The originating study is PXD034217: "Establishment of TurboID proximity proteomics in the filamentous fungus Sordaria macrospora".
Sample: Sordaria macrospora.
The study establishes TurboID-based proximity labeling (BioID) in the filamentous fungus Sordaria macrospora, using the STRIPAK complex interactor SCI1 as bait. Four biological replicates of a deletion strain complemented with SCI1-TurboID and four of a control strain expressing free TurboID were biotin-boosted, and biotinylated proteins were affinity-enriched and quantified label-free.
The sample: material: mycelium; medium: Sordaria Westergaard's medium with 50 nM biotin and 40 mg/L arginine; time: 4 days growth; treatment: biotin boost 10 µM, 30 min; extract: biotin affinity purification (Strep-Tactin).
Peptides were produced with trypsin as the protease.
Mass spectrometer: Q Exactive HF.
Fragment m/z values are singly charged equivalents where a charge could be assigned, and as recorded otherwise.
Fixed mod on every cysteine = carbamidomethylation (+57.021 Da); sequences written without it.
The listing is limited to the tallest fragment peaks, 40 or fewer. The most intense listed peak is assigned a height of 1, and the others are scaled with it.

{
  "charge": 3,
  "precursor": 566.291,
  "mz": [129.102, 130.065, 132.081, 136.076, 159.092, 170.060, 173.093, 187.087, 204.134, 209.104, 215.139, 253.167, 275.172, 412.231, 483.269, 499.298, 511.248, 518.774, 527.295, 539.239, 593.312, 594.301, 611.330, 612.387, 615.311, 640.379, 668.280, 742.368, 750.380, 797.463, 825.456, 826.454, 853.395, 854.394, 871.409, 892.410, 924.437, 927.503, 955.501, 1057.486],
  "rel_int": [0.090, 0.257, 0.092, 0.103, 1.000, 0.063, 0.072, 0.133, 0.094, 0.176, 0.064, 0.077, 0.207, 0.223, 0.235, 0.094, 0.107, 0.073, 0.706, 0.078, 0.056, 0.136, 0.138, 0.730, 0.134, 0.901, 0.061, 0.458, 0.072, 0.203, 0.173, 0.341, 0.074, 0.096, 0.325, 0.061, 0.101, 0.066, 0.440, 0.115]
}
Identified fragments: y1-H2O (129.102) | imm(W) (159.092) | y2 (204.134) | int. AH (209.104) | b2-NH3 (253.167) | y3 (275.172) | y4 (412.231) | y5 (483.269) | a4 (499.298) | b4 (527.295) | y6-NH3 (594.301) | y6 (611.330) | a5 (612.387) | b5 (640.379) | y7 (742.368) | b6 (826.454) | y8-H2O (853.395) | y8 (871.409) | a7 (927.503) | b7 (955.501) | y9 (1057.486)
Best candidate: LREQIWEMQAHAGK 99%
Mods: none; Molecular formula: C74H117N23O21S; Monoisotopic mass: 1695.8515 Da; Explained intensity: 77%; Bonds covered: 9 of 13; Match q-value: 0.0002; Source protein: Uncharacterized protein (SMACR_05559, A0A8S8ZTV1); Protein's organism: Sordaria macrospora; Stretches of unproven order: L1-Q4, G13-K14